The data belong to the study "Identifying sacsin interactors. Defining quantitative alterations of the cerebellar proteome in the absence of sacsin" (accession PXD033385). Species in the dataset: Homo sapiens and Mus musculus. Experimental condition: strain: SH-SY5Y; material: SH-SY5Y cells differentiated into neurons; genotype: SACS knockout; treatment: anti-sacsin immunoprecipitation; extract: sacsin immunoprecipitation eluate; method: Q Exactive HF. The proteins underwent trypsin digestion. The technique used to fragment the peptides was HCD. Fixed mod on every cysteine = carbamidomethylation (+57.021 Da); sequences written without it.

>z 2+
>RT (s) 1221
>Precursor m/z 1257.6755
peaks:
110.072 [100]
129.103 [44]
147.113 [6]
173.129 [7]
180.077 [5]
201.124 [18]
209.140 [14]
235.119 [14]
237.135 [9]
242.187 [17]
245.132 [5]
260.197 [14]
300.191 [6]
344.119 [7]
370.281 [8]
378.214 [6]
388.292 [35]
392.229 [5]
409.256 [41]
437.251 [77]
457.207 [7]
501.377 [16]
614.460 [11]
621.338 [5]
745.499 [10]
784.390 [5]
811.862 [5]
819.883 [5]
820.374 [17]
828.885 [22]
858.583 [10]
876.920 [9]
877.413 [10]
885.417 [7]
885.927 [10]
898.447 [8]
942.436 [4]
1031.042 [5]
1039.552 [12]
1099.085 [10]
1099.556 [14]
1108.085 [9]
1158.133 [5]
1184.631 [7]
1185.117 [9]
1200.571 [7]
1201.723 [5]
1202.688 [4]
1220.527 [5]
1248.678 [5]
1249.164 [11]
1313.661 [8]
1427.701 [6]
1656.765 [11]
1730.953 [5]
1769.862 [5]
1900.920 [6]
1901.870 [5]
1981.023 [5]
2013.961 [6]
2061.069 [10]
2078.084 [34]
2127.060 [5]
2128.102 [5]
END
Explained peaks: {"y1": 147.113, "y2": 260.197, "y3": 388.292, "y4": 501.377, "y5": 614.460, "y6": 745.499, "y7": 858.583, "y15": 1730.953, "y17": 1981.023, "y18": 2078.084, "y18 2+": 1039.552, "y19 2+": 1108.085, "b2": 201.124, "b3": 300.191, "b4": 437.251, "b6": 621.338, "b7": 784.390, "b8": 898.447, "b11": 1200.571, "b12": 1313.661, "b13": 1427.701, "b15": 1656.765, "b15 2+": 828.885, "b16": 1769.862, "b16 2+": 885.417, "b18": 2013.961, "b19": 2127.060, "b21 2+": 1184.631, "y1-H2O": 129.103, "y2-H2O": 242.187, "y3-H2O": 370.281, "y18-NH3": 2061.069, "y18-NH3 2+": 1031.042, "y19-H2O 2+": 1099.085, "y19-NH3 2+": 1099.556, "b15-H2O 2+": 819.883, "b15-NH3 2+": 820.374, "b16-NH3 2+": 876.920, "b17-NH3 2+": 942.436, "a2": 173.129, "a4": 409.256, "precursor-H2O 2+": 1248.678, "precursor-NH3 2+": 1249.164, "VH-CO internal": 209.140, "HP internal": 235.119, "VH internal": 237.135, "IM internal": 245.132, "NND internal": 344.119, "LNND internal": 457.207, "imm(H)": 110.072, "b16 2+ iso1": 885.927}
Assignment: SIVHPSYNSNTLNNDIMLIKLK
Assignment confidence: 0.99
Formula: C111H184N30O34S | Mass error: +2.1 ppm | Bond coverage: 17 of 21 | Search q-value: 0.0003 | Protein: Serine protease 1 (PRSS1, P00760) | Organism: Bos taurus | Neutral mass: 2513.336 Da